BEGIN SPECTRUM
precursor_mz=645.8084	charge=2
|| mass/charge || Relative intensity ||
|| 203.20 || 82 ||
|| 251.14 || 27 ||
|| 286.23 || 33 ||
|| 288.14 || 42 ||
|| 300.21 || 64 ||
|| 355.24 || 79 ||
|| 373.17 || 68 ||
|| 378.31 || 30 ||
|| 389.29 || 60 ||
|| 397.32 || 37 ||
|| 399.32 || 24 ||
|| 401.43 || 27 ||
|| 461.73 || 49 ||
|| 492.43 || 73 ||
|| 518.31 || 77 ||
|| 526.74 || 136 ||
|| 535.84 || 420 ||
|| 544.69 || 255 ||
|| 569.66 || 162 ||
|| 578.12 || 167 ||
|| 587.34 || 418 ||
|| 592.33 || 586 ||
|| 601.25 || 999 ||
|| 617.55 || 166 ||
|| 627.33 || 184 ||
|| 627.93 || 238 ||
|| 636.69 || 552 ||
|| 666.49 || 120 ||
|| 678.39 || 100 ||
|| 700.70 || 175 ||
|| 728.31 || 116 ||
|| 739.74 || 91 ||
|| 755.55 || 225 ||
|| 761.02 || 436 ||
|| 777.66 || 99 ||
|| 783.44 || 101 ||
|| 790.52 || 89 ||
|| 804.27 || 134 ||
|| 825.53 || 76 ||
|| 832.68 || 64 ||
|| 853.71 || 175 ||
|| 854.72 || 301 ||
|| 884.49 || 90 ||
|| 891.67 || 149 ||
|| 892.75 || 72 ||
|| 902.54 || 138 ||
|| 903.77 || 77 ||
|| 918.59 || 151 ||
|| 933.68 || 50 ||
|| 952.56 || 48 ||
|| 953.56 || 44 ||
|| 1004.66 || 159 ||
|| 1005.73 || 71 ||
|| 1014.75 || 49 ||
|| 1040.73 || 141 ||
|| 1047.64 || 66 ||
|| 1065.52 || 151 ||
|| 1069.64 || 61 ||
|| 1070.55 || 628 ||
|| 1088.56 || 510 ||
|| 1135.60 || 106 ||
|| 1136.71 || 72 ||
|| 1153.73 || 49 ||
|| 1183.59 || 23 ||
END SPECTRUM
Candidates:
- EDQYK[Label:13C(6)15N(2)]ETWLA [99%]
Calculated mass: 1289.6019 Da | Mass error: +0.2 ppm | Explained intensity: 27% | Bond coverage: 4 of 9 | Protein: Uncharacterized protein (NWMN_0775, A0A0H3KF92) | Location: 109-118 | Measured neutral mass: 1289.602 Da
Fragment annotation: 203.20 y2 | 389.29 y3 | 755.55 y6 | 378.31 y6^2+ | 918.59 y7 | 373.17 b3 | 902.54 b7 | 1088.56 b8 | 355.24 b3-H2O | 518.31 b4-H2O | 783.44 b6-H2O | 884.49 b7-H2O | 1070.55 b8-H2O | 1183.59 b9-H2O | 636.69 precursor-H2O^2+

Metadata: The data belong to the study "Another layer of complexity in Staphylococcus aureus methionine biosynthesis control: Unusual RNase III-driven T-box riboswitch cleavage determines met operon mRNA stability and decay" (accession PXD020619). The sample material stems from Staphylococcus aureus subsp. aureus str. Newman. The digest was prepared with trypsin. The fragment scans are low resolution (about ±0.5 m/z).